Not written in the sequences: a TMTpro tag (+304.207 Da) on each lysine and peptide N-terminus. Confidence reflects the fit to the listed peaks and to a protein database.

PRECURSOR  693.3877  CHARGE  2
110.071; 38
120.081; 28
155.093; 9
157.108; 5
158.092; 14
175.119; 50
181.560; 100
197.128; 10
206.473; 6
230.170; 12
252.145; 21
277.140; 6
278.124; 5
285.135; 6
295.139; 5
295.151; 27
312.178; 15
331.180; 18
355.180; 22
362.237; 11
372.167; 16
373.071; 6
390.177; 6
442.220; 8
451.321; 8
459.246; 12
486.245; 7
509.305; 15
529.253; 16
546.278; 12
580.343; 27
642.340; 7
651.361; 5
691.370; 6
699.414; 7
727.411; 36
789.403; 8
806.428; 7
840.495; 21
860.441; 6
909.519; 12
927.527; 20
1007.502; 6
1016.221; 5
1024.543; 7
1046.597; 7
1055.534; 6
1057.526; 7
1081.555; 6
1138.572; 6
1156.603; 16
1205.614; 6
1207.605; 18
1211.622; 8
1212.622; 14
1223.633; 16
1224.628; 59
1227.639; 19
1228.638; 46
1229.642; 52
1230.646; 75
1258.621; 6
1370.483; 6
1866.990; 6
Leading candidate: GFAFISFHR, secure
Chemical formula: C61[13C]7H97N15[15N]2O14 | Theoretical neutral mass: 1384.7576 Da | Share of listed intensity explained: 40% | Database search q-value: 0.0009 | Protein match: Eukaryotic translation initiation factor 3 subunit G (EIF3G, O75821) | Position in protein: 281-289 | Protein's organism: Homo sapiens | Measured neutral mass: 1384.761 Da | Order taken from the database: none
Annotated peaks:
immonium H 110.07
immonium F 120.08
y(1)-H2O 157.11
y(1)-NH3 158.09
y(1) 175.12
y(2)-NH3 295.15
y(2) 312.18
b(1) 362.24
internal SFH 372.17
y(3)-NH3 442.22
y(3) 459.25
b(2) 509.31
y(4)-NH3 529.25
y(4) 546.28
b(3) 580.34
y(5)-NH3 642.34
a(4) 699.41
b(4) 727.41
y(6)-NH3 789.40
y(6) 806.43
b(5) 840.50
y(7)-NH3 860.44
b(6)-H2O 909.52
b(6) 927.53
y(8)-NH3 1007.50
y(8) 1024.54

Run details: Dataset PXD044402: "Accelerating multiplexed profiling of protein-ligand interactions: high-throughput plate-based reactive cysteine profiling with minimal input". Taxon: Homo sapiens. The sample: strain: HEK293T; material: cell lysate; extract: DBIA-labelled cysteine peptides, streptavidin enrichment. The sample was digested using trypsin. Which instrument and fragmentation? Orbitrap Eclipse and HCD.